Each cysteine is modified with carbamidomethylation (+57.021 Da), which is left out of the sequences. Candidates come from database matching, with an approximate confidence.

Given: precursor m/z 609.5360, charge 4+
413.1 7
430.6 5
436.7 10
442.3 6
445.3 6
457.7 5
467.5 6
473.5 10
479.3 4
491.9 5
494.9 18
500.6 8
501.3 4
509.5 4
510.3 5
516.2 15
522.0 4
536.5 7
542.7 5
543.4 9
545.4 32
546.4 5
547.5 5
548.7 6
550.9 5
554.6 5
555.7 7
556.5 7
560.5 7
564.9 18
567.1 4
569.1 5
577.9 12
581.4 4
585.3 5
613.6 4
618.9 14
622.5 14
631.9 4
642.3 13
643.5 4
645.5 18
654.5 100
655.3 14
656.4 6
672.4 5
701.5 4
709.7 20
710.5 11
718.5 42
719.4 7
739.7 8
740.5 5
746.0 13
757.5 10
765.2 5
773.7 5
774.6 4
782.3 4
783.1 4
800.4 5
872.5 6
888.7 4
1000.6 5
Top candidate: SLKLTVDDQQAM(ox)TGQM(ox)AGDHTR, 99%
Modifications: oxidation on M12 and oxidation on M16 | Monoisotopic mass: 2434.1217 Da | Error: -2.8 ppm | Intensity explained: 49% | Bonds covered: 12 of 21 | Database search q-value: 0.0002 | Measured neutral mass: 2434.115 Da | Residues the ladder does not order: S1-L2, K3-L4, G14-A17, G18-R22
Annotated peaks: 436.7 [b8++ or y12+++]; 442.3 [b4]; 494.9 [y9++]; 543.4 [b5]; 545.4 [y10++]; 564.9 [b10++]; 585.3 [y5]; 618.9 [y11++]; 642.3 [b6]; 643.5 [b6 M+1]; 654.5 [y12++]; 718.5 [y13++]; 746.0 [y20+++]; 757.5 [b7]; 872.5 [b8]; 1000.6 [b9]

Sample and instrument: Species in the dataset: Mus musculus and Rattus norvegicus. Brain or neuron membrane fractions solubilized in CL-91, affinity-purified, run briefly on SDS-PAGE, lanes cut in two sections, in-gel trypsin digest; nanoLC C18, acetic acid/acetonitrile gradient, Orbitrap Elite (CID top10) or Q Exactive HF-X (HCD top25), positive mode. Recorded for this sample: material: brain membrane fraction; treatment: affinity purification with anti-NRX1-3; method: Orbitrap Elite, CID top10. Protease for the digest: trypsin. Ions fragmented via CID. Expect fragment mass errors of up to 0.5 m/z.